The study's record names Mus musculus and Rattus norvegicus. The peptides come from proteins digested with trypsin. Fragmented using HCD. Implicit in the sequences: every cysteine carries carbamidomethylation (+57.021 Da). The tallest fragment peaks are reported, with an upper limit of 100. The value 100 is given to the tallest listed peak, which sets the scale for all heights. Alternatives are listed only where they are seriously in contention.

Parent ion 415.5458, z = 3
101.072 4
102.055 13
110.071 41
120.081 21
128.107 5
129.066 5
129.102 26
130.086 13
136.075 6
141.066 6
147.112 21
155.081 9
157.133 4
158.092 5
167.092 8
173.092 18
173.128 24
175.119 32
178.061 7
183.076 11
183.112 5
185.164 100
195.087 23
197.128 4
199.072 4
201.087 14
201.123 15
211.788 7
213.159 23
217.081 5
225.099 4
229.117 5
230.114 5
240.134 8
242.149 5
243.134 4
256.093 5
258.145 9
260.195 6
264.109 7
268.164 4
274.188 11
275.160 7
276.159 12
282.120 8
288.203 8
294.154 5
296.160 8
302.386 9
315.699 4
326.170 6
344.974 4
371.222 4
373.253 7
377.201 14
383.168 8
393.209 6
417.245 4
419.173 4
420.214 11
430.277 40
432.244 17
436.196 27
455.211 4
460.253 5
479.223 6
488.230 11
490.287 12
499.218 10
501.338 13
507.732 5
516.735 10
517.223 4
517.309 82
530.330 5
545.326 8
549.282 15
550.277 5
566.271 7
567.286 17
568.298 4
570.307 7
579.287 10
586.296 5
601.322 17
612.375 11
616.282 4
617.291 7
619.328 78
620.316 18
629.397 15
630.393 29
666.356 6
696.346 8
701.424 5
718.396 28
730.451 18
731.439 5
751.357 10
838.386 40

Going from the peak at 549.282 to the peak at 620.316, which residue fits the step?
The observed gap, 71.034, agrees with the residue mass of alanine (A), 71.037.

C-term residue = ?
Residue: arginine (R).

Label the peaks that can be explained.
110.071 = H immonium | 158.092 = y_1-NH3 | 175.119 = y_1 | 185.164 = a_2 | 213.159 = b_2 | 264.109 = int. GHS-H2O | 282.120 = int. GHS | 294.154 = int. VGH | 419.173 = y_3-NH3 | 436.196 = y_3 | 479.223 = y_8-H2O++ | 488.230 = y_8++ | 507.732 = y_9-H2O++ | 516.735 = y_9++ | 549.282 = y_4 | 550.277 = y_4 M+1 | 566.271 = y_10++ | 620.316 = y_5 | 696.346 = b_7 | 751.357 = y_6 | 838.386 = y_7

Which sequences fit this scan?
LVGHSMAICTR [very high, 99%]

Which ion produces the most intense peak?
The m/z 185.164 peak is a_2, meaning the first 2 residues (LV), charge 1+, minus CO.

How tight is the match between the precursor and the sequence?
m/z (calc) = 415.5461; error = -0.8 ppm.

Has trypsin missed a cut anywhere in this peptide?
Zero.